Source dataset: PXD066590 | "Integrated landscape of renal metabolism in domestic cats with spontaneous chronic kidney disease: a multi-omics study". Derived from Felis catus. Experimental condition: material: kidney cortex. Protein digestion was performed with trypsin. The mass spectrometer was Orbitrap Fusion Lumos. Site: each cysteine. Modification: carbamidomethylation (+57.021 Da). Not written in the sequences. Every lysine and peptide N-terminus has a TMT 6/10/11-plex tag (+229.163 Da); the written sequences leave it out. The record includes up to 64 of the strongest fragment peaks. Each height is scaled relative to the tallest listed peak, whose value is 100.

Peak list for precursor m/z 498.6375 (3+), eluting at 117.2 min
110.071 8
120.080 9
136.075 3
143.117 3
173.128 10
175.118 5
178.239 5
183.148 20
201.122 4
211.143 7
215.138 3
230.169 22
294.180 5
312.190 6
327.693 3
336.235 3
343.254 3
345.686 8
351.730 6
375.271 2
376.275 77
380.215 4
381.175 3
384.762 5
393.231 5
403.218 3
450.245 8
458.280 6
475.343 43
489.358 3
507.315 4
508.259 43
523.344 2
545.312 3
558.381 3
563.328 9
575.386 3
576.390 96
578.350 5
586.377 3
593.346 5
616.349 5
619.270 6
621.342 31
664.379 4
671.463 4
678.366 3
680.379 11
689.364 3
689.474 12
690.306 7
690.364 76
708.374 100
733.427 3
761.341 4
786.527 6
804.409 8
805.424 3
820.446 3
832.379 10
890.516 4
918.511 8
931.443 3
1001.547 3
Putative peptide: YDLSPITVK
Est. probability: 99%
Could also be: none
Explained intensity: 79% | Bond coverage: 8 of 8 | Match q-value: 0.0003 | Protein: Endoplasmic reticulum-Golgi intermediate compartment protein (ERGIC1, A0ABI7YZG3) | Species: Felis catus | Residues whose order the peaks leave open: none
Peak annotations:
110.071 8 ?
120.080 9 ?
136.075 3 immonium Y
143.117 3 ?
173.128 10 LS-CO internal
175.118 5 ?
178.239 5 ?
183.148 20 PI-CO internal
201.122 4 LS internal
211.143 7 PI internal
215.138 3 IT internal
230.169 22 intact tag
294.180 5 PIT-H2O internal
312.190 6 PIT internal
327.693 3 ?
336.235 3 y4-H2O++
343.254 3 ?
345.686 8 ?
351.730 6 ?
375.271 2 ?
376.275 77 y1+
380.215 4 ?
381.175 3 ?
384.762 5 y5-H2O++
393.231 5 b1+
403.218 3 ?
450.245 8 ?
458.280 6 ?
475.343 43 y2+
489.358 3 ?
507.315 4 ?
508.259 43 b2+
523.344 2 ?
545.312 3 ?
558.381 3 y3-H2O+
563.328 9 ?
575.386 3 ?
576.390 96 y3+
578.350 5 ?
586.377 3 ?
593.346 5 a3+
616.349 5 ?
619.270 6 ?
621.342 31 b3+
664.379 4 ?
671.463 4 y4-H2O+
678.366 3 ?
680.379 11 a4+
689.364 3 ?
689.474 12 y4+
690.306 7 ?
690.364 76 b4-H2O+
708.374 100 b4+
733.427 3 ?
761.341 4 ?
786.527 6 y5+
804.409 8 ?
805.424 3 b5+
820.446 3 ?
832.379 10 ?
890.516 4 a6+
918.511 8 b6+
931.443 3 ?
1001.547 3 b7-H2O+